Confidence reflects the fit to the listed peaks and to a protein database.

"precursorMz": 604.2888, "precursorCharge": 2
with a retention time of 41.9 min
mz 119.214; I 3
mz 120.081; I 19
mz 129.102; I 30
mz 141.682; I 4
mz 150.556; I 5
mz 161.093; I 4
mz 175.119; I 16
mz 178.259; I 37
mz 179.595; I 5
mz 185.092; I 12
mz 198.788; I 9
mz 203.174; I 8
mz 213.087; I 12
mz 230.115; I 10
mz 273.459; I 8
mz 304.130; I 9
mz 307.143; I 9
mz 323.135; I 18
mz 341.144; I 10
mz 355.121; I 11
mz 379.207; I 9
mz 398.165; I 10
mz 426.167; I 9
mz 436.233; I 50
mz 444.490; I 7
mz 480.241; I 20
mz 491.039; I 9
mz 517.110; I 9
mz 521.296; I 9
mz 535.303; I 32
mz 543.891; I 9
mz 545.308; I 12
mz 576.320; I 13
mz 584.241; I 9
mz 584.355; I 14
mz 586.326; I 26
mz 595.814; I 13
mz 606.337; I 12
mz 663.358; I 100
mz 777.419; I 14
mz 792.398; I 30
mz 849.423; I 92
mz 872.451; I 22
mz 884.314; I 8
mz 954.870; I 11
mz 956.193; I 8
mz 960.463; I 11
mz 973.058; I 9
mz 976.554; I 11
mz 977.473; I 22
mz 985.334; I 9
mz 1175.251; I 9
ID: ETQGEGAVGGFR
Estimated confidence: 0.99
Lower-ranked matches: none close
Modifications: none
Molecular formula: C50H78N16O19
Theoretical neutral mass: 1206.5629 Da
Bond coverage: 9 of 11
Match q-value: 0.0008
From protein: Protein spinster homolog 3 (SPNS3, Q6ZMD2)
Position in protein: 233-244
Observed mass: 1206.563 Da
Residues whose order the peaks leave open: E1-T2, G10-F11
Peak assignments:
- imm. F, 120.081
- y1, 175.119
- b2-H2O, 213.087
- TQ internal, 230.115
- b3-H2O, 341.144
- y3, 379.207
- b4-H2O, 398.165
- y4, 436.233
- y10-H2O++, 480.241
- y5, 535.303
- b6-H2O, 584.241
- y6, 606.337
- y7, 663.358
- y8, 792.398
- y9, 849.423
- y10-NH3, 960.463
- y10, 977.473

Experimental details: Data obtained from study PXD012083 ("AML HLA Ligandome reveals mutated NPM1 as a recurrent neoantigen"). Derived from Homo sapiens. Sample conditions: clinical group: acute myeloid leukemia; extract: HLA-bound peptides (immunoprecipitation). Enzyme: none (no digestion step). Which fragmentation method? HCD.